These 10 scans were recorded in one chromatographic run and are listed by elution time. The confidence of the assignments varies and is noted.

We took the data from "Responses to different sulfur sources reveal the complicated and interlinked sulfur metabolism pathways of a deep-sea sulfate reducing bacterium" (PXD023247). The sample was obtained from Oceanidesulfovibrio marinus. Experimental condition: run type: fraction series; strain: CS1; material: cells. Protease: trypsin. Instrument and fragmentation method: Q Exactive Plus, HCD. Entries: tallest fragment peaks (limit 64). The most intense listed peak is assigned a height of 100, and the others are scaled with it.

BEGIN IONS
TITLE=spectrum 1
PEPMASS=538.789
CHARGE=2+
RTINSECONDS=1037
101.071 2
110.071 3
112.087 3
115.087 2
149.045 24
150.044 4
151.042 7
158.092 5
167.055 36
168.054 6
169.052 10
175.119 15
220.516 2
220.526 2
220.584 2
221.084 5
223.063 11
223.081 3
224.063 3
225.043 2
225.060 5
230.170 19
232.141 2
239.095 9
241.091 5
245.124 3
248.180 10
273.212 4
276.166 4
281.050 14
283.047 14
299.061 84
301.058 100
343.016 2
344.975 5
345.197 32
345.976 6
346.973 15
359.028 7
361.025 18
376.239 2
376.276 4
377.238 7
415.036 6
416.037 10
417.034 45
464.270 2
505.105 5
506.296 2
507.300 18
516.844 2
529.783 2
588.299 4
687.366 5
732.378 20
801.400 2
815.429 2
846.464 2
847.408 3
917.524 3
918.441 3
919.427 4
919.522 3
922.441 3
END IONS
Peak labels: 175.119 y1+ +R, 732.378 y6+, 345.197 b1+ +[+229.1629]-N[+0.9840], 588.299 b3+ +GW, 687.366 b4+ +V, 815.429 b5+ +Q, 158.092 y1-NH3+, 245.124 y2-NH3+, 529.783 precursor-H2O++, 101.071 immonium Q, 112.087 immonium R-NH3, 230.170 intact tag
Candidate: [+229.1629]-N[+0.9840]GWVQSR (favoured)

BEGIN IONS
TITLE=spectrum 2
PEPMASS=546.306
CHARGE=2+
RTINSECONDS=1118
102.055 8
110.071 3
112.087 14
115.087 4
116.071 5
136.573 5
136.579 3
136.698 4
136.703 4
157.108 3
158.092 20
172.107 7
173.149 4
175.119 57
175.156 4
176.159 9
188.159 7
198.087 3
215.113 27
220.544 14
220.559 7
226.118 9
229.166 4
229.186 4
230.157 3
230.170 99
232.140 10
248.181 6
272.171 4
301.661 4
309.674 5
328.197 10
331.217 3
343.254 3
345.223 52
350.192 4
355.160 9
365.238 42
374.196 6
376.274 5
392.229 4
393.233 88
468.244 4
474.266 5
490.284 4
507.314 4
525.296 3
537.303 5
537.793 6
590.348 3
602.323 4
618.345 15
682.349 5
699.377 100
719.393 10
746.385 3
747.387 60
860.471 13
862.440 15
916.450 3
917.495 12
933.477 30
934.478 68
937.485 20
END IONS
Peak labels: 175.119 y1+ +R, 232.140 y2+ +G, 345.223 y3+ +I, 474.266 y4+ +E, 602.323 y5+ +Q, 699.377 y6+ +P, 350.192 y6++, 393.233 b1+ +[+229.1629]-Y, 490.284 b2+ +P, 618.345 b3+ +Q, 747.387 b4+ +E, 860.471 b5+ +I, 917.495 b6+ +G, 157.108 y1-H2O+, 158.092 y1-NH3+, 215.113 y2-NH3+, 328.197 y3-NH3+, 682.349 y6-NH3+, 365.238 a1+, 590.348 a3+, 719.393 a4+, 537.303 precursor-H2O++, 537.793 precursor-NH3++, 226.118 PQ internal, 355.160 PQE internal, 468.244 PQEI internal, 102.055 immonium E, 112.087 immonium R-NH3, 230.170 intact tag
Candidate: [+229.1629]-YPQEIGR (secure)
Calculated monoisotopic mass: 1090.5974 Da
Explained intensity: 72%
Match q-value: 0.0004

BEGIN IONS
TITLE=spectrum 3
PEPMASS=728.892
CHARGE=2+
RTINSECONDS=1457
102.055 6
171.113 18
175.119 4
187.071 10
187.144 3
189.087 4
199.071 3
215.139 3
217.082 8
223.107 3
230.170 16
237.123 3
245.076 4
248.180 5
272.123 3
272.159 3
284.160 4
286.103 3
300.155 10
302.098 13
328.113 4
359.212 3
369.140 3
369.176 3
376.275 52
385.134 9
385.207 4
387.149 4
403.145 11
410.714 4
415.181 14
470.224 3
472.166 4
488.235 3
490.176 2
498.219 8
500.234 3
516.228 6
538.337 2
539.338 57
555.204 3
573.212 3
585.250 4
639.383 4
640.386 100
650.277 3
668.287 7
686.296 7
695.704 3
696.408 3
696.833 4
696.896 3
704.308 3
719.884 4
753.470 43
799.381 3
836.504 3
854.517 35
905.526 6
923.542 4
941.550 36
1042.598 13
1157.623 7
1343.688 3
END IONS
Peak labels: 376.275 y1+ +K[+229.1629], 539.338 y2+ +Y, 640.386 y3+ +T, 753.470 y4+ +L, 854.517 y5+ +T, 941.550 y6+ +S, 1042.598 y7+ +T, 1157.623 y8+ +D, 1343.688 y10+ +GE, 171.113 b2+ +IG, 300.155 b3+ +E, 415.181 b4+ +D, 516.228 b5+ +T, 704.308 b7+ +ST, 836.504 y5-H2O+, 923.542 y6-H2O+, 498.219 b5-H2O+, 585.250 b6-H2O+, 686.296 b7-H2O+, 799.381 b8-H2O+, 272.159 a3+, 488.235 a5+, 719.884 precursor-H2O++, 187.071 GE internal, 187.144 TL-CO internal, 189.087 TS internal, 199.071 DT-H2O internal, 215.139 TL internal, 217.082 DT internal, 245.076 ED internal, 302.098 GED internal, 403.145 GEDT internal, 102.055 immonium E, 230.170 intact tag
Candidate: IGEDTSTLTYK[+229.1629] (secure)
Calculated monoisotopic mass: 1455.7660 Da
Explained intensity: 82%
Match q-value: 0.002

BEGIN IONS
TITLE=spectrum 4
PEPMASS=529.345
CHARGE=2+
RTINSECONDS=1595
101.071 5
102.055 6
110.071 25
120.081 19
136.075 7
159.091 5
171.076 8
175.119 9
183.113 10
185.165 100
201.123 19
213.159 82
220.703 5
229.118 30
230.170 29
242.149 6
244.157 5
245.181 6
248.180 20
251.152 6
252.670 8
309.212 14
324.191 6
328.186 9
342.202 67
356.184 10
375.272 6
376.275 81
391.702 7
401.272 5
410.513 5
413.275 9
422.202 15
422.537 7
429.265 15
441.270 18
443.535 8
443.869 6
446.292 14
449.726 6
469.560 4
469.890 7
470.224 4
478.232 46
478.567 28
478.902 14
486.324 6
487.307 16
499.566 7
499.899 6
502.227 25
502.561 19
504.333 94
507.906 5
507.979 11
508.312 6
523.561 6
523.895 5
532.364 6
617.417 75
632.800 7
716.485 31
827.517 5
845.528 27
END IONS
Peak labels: 376.275 y1+ +K[+229.1629], 504.333 y2+ +Q, 617.417 y3+ +I, 716.485 y4+ +V, 845.528 y5+ +E, 213.159 b2+ +LV, 342.202 b3+ +E, 441.270 b4+ +V, 486.324 y2-H2O+, 487.307 y2-NH3+, 827.517 y5-H2O+, 324.191 b3-H2O+, 185.165 a2+, 413.275 a4+, 201.123 VE-CO internal, 229.118 VE internal, 242.149 IQ internal, 328.186 VEV internal, 101.071 immonium Q, 102.055 immonium E, 230.170 intact tag
Candidate: LVEVIQK[+229.1629] (secure)
Calculated monoisotopic mass: 1056.6746 Da
Explained intensity: 61%
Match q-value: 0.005

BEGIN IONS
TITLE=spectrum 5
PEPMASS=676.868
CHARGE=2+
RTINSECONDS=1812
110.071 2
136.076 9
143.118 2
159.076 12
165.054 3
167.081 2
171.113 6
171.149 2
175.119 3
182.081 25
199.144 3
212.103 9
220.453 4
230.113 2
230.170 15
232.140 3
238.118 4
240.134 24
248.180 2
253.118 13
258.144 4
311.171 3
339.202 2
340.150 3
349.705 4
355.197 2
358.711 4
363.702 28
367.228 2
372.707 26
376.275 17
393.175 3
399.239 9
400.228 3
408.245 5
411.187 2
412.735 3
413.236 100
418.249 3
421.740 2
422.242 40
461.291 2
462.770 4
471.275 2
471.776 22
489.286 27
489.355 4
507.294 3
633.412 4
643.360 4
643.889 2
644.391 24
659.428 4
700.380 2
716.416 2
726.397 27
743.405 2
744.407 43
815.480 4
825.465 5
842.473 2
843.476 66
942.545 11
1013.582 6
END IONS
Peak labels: 182.081 y1+ +Y, 253.118 y2+ +A, 340.150 y3+ +S, 411.187 y4+ +A, 418.249 b2+ +[+229.1629]-TS, 489.286 b3+ +A, 643.360 b5+ +PG, 744.407 b6+ +T, 843.476 b7+ +V, 942.545 b8+ +V, 1013.582 b9+ +A, 393.175 y4-H2O+, 471.275 b3-H2O+, 726.397 b6-H2O+, 825.465 b7-H2O+, 461.291 a3+, 716.416 a6+, 815.480 a7+, 212.103 ASA-H2O internal, 230.113 ASA internal, 240.134 GTV-H2O internal, 258.144 GTV internal, 355.197 PGTV internal, 136.076 immonium Y, 230.170 intact tag
Candidate: [+229.1629]-TSAPGTVVASAY (secure)
Calculated monoisotopic mass: 1351.7186 Da
Explained intensity: 46%
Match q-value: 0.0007

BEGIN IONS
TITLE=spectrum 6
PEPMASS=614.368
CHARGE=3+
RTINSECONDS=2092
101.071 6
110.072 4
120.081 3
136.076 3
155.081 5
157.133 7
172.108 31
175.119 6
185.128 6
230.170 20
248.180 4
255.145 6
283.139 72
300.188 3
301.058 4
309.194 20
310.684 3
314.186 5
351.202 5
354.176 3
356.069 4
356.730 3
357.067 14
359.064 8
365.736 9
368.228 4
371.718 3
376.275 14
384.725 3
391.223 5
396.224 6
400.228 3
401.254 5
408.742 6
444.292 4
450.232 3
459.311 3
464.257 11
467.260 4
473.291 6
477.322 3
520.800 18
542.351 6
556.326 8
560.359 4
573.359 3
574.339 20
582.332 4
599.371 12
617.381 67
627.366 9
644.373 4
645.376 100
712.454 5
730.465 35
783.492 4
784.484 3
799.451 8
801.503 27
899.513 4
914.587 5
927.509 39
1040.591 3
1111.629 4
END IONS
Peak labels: 376.275 y1+ +K[+229.1629], 477.322 y2+ +T, 560.359 y3+ +T[-18.0106], 617.381 y4+ +G, 309.194 y4++, 730.465 y5+ +L, 365.736 y5++, 801.503 y6+ +A, 401.254 y6++, 914.587 y7+ +I, 473.291 b3+ +[+229.1629]-GSV, 574.339 b4+ +T, 645.376 b5+ +A, 799.451 b7+ +PG, 927.509 b8+ +Q, 1040.591 b9+ +I, 1111.629 b10+ +A, 459.311 y2-H2O+, 542.351 y3-H2O+, 599.371 y4-H2O+, 300.188 y4-H2O++, 712.454 y5-H2O+, 356.730 y5-H2O++, 783.492 y6-H2O+, 556.326 b4-H2O+, 627.366 b5-H2O+, 899.513 a8+, 155.081 PG internal, 157.133 IA-CO internal, 185.128 IA internal, 283.139 PGQ internal, 354.176 APGQ internal, 396.224 PGQI internal, 467.260 PGQIA internal, 101.071 immonium Q, 230.170 intact tag
Candidate: [+229.1629]-GSVTAPGQIALGT[-18.0106]TK[+229.1629] (favoured); alternatively [+229.1629]-GSVTAPGQIALGTT[-18.0106]K[+229.1629] (outside chance)
Too few site-determining ions to place the modification firmly.

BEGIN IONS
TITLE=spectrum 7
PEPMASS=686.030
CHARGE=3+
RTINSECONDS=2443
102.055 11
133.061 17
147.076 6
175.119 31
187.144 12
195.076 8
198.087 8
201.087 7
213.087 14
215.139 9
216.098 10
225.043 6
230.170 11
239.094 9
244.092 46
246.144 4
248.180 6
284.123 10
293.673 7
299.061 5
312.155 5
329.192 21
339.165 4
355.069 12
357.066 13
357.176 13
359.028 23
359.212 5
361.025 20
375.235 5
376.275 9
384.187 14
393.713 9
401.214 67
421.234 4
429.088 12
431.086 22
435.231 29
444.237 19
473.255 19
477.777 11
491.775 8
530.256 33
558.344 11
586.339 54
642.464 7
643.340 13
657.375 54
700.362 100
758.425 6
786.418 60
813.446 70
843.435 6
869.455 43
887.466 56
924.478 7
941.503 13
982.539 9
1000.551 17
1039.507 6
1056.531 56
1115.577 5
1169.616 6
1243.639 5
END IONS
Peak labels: 175.119 y1+ +R, 401.214 y3+ +PE, 530.256 y4+ +E, 643.340 y5+ +I, 700.362 y6+ +G, 813.446 y7+ +L, 941.503 y8+ +Q, 1056.531 y9+ +N[+0.9840], 1169.616 y10+ +L, 359.212 b1+ +[+229.1629]-E, 473.255 b2+ +N, 586.339 b3+ +I, 657.375 b4+ +A, 786.418 b5+ +E, 887.466 b6+ +T, 1000.551 b7+ +L, 1115.577 b8+ +N[+0.9840], 1243.639 b9+ +Q, 384.187 y3-NH3+, 924.478 y8-NH3+, 1039.507 y9-NH3+, 869.455 b6-H2O+, 982.539 b7-H2O+, 558.344 a3+, 758.425 a5+, 187.144 TL-CO internal, 201.087 AE internal, 215.139 TL internal, 216.098 N[+0.9840]Q-CO internal, 244.092 N[+0.9840]Q internal, 357.176 LN[+0.9840]Q internal, 102.055 immonium E, 230.170 intact tag
Candidate: [+229.1629]-ENIAETLN[+0.9840]QLGIEPER (secure)
Calculated monoisotopic mass: 2055.0687 Da
Explained intensity: 72%
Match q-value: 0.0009

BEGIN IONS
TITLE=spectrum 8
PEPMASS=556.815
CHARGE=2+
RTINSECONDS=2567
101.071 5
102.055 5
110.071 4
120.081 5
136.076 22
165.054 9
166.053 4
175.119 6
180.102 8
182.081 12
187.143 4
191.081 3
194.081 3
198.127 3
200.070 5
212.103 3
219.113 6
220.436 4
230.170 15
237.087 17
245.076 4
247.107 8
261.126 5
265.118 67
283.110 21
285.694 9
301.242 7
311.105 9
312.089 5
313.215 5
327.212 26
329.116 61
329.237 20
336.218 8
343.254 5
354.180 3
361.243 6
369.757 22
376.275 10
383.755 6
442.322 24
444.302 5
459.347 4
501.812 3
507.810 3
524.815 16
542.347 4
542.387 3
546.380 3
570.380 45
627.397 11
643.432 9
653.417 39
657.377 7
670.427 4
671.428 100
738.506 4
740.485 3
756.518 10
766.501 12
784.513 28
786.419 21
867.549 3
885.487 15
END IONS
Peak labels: 182.081 y1+ +Y, 329.116 y2+ +M[+15.9949], 329.237 b1+ +[+229.1629]-V, 442.322 b2+ +L, 570.380 b3+ +Q, 671.428 b4+ +T, 784.513 b5+ +I, 265.118 y2-CH4SO+, 311.105 y2-H2O+, 653.417 b4-H2O+, 766.501 b5-H2O+, 867.549 b6-CH4SO+, 301.242 a1+, 542.387 a3+, 643.432 a4+, 756.518 a5+, 524.815 precursor-CH4SO++, 261.126 IM[+15.9949] internal, 101.071 immonium Q, 136.076 immonium Y, 230.170 intact tag
Candidate: [+229.1629]-VLQTIM[+15.9949]Y (secure)
Calculated monoisotopic mass: 1111.6150 Da
Explained intensity: 62%
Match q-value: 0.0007

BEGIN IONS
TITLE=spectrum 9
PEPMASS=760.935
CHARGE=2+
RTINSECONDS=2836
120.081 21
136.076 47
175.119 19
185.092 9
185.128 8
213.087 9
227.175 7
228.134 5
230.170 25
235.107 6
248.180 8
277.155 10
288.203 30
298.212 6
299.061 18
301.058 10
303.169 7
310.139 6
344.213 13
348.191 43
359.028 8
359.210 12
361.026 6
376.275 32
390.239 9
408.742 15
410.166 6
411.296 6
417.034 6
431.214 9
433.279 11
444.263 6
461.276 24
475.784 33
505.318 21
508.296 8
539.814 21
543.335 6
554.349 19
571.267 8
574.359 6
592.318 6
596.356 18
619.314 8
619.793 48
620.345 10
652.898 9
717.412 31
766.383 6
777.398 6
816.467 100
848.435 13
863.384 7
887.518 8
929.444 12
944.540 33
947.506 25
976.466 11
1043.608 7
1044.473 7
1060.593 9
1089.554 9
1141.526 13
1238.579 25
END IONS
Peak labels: 376.275 y1+ +K[+229.1629], 505.318 y2+ +E, 620.345 y3+ +D, 816.467 y5+ +PV, 947.506 y6+ +M, 1060.593 y7+ +L, 185.128 b2+ +LA, 348.191 b3+ +Y, 461.276 b4+ +L, 574.359 b5+ +L, 433.279 a4+, 390.239 YLL internal, 136.076 immonium Y, 230.170 intact tag
Candidate: LAYLLMPVDEK[+229.1629] (secure)
Calculated monoisotopic mass: 1519.8523 Da
Explained intensity: 37%
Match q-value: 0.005

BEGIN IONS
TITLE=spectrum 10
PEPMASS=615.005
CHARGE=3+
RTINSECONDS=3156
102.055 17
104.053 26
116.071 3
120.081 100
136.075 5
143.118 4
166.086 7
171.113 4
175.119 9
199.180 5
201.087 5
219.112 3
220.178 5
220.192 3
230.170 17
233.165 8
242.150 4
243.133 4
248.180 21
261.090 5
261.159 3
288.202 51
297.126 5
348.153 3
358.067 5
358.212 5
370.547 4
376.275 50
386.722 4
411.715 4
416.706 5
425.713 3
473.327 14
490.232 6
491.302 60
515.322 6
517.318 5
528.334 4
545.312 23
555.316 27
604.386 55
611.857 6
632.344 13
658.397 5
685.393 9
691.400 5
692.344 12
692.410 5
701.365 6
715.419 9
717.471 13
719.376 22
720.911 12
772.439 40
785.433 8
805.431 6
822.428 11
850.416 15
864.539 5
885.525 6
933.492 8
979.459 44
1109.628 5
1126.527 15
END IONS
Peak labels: 376.275 y1+ +K[+229.1629], 491.302 y2+ +D, 604.386 y3+ +L, 717.471 y4+ +L, 864.539 y5+ +F, 517.318 b3+ +[+229.1629]-SSI, 632.344 b4+ +D, 719.376 b5+ +S, 850.416 b6+ +M, 979.459 b7+ +E, 1126.527 b8+ +F, 701.365 b5-H2O+, 233.165 FL-CO internal, 261.090 ME internal, 261.159 FL internal, 102.055 immonium E, 104.053 immonium M, 120.081 immonium F, 230.170 intact tag
Candidate: [+229.1629]-SSIDSMEFLLDK[+229.1629] (secure)
Calculated monoisotopic mass: 1841.9850 Da
Explained intensity: 55%
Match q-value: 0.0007